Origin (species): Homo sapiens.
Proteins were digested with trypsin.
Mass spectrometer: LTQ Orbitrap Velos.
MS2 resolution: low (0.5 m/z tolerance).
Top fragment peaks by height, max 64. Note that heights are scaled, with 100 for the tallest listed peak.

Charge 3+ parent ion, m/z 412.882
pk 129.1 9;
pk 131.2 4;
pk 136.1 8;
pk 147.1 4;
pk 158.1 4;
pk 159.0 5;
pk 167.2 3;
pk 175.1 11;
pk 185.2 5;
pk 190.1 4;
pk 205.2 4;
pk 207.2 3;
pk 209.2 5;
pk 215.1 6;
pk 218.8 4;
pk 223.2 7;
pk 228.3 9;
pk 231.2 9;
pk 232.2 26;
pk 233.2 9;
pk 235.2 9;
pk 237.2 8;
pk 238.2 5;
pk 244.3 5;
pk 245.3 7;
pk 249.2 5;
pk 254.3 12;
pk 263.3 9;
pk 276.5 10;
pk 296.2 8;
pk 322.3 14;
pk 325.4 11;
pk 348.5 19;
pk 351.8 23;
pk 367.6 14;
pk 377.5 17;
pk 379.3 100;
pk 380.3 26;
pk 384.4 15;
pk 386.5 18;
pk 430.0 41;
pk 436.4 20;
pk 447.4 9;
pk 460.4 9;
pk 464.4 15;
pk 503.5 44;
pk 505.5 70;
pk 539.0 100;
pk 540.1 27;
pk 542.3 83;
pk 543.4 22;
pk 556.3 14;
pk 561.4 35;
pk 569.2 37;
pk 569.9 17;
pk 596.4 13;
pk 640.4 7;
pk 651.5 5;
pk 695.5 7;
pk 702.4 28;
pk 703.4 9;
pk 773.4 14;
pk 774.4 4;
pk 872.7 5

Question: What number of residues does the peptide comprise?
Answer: Its length is 10 residues.

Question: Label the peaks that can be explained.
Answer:
immonium Y: 136.1
y1-NH3: 158.1
y1: 175.1
y3++: 190.1
b2: 228.3
y2: 322.3
b6++: 348.5
y5++: 351.8
y3: 379.3
y3 13C: 380.3
b7++: 430.0
a4: 436.4
b4-NH3: 447.4
b4: 464.4
y8++: 505.5
y4: 542.3
y4 13C: 543.4
y9++: 569.2
b6: 695.5
y5: 702.4
y5 13C: 703.4
y6: 773.4
y6 13C: 774.4

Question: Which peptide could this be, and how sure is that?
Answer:
- VKHVAC(+57.02)YGFR: almost certain

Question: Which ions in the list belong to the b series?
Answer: b2, b4, b6 and b7.